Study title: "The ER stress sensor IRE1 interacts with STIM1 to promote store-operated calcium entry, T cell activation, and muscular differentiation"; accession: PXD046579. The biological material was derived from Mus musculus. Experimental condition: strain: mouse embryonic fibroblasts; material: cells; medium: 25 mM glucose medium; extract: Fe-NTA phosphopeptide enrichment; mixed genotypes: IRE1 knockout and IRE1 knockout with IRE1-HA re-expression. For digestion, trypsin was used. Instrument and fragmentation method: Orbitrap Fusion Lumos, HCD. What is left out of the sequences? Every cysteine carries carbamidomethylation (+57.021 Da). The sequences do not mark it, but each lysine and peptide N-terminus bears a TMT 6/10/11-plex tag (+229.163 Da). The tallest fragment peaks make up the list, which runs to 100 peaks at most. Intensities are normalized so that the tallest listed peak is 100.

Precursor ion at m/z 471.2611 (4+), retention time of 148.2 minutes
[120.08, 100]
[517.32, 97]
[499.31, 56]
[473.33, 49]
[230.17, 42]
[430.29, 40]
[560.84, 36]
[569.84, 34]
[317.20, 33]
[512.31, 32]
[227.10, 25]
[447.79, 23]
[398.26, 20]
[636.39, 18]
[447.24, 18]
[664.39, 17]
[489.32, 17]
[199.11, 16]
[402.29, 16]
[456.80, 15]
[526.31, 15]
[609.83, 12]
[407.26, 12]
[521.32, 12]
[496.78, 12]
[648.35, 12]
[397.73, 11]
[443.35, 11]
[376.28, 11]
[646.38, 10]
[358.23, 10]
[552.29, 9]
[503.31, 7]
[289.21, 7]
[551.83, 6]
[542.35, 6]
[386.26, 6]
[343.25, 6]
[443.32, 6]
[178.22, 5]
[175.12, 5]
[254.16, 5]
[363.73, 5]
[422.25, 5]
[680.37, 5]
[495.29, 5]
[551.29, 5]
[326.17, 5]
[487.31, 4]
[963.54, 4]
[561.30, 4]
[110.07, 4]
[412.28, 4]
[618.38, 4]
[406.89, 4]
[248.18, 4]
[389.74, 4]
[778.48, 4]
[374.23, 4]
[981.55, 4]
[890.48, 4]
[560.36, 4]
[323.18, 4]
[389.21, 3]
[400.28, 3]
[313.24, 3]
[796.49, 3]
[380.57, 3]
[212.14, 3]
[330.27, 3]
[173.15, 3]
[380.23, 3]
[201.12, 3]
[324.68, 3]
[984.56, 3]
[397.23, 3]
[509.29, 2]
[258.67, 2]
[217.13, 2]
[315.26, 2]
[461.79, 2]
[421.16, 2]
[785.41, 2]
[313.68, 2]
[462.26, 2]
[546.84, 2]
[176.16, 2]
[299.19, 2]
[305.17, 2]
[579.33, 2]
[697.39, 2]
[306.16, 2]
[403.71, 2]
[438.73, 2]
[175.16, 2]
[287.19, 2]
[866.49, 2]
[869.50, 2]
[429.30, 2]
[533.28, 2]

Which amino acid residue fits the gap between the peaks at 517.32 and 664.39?
Gap 147.07: phenylalanine (F), residue mass 147.07.

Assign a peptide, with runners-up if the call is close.
1. SISFPEVPRS[Phospho]PK (99%)

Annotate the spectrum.
120.08 -> F immonium, 199.11 -> int(PE-CO), 201.12 -> int(IS), 227.10 -> int(PE), 230.17 -> intact tag, 254.16 -> int(PR), 289.21 -> a1, 317.20 -> b1, 326.17 -> int(PEV), 376.28 -> y1, 398.26 -> y5-H3PO4++, 402.29 -> a2, 406.89 -> y8+++, 412.28 -> b2-H2O, 421.16 -> int(PRS[Phospho]), 430.29 -> b2, 438.73 -> y5-NH3++, 447.24 -> y5++, 447.79 -> y6-H3PO4++, 473.33 -> y2, 489.32 -> a3, 496.78 -> y6++, 499.31 -> b3-H2O, 512.31 -> y7-H3PO4++, 517.32 -> b3, 542.35 -> y3-H3PO4, 552.29 -> y7-H2O++, 560.84 -> y8-H3PO4++, 561.30 -> y7++, 579.33 -> int(PEVPR), 609.83 -> y8++, 636.39 -> a4, 646.38 -> b4-H2O, 664.39 -> b4, 890.48 -> b6

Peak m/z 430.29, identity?
The peak at m/z 430.29 belongs to b2, i.e. the first 2 residues (SI), charge 1+.

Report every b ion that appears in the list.
b1, b2, b3, b4 and b6.